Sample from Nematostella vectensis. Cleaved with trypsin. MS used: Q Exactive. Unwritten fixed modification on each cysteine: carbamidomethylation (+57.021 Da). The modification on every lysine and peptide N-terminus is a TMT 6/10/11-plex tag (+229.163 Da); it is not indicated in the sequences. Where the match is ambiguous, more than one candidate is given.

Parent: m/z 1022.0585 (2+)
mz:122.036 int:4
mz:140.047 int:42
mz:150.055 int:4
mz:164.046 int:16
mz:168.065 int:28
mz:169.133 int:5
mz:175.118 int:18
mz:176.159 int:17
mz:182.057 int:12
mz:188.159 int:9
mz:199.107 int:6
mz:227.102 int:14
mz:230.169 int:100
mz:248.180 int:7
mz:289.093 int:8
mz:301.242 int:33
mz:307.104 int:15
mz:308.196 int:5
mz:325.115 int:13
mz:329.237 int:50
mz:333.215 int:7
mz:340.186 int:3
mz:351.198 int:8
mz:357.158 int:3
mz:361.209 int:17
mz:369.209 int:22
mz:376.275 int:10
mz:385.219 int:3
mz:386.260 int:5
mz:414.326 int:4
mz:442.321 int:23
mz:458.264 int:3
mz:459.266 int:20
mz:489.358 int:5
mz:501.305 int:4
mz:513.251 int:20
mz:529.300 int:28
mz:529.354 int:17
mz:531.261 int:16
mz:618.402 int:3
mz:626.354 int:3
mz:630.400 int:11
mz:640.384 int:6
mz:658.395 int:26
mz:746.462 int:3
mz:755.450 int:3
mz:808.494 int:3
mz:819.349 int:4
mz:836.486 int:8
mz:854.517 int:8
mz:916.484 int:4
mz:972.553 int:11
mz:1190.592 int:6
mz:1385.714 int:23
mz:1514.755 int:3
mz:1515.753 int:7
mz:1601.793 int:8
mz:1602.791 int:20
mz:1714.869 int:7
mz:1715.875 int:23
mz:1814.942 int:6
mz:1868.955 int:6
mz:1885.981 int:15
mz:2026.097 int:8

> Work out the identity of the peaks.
{"y1 +R": 175.12, "y4 +GNI": 459.27, "y8": 916.48, "y12": 1385.71, "y13 +E": 1514.76, "y14 +S": 1601.79, "y15 +I": 1714.87, "b1 +V": 329.24, "b2 +I": 442.32, "b3 +S": 529.35, "b4 +E": 658.40, "b5 +P": 755.45, "b6 +V": 854.52, "y3-NH3": 385.22, "b4-H2O": 640.38, "a1": 301.24, "a2": 414.33, "a4": 630.40, "internal PVC": 357.16, "cleaved tag": 230.17}

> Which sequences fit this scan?
1) VISEPVCLSQIEGNIR (secure)

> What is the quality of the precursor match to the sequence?
The computed m/z is 1022.0589; the error is therefore -0.4 ppm.

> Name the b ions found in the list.
b1, b2, b3, b4, b5 and b6.

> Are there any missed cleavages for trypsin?
No.

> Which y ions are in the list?
y1, y4, y8, y12, y13, y14 and y15.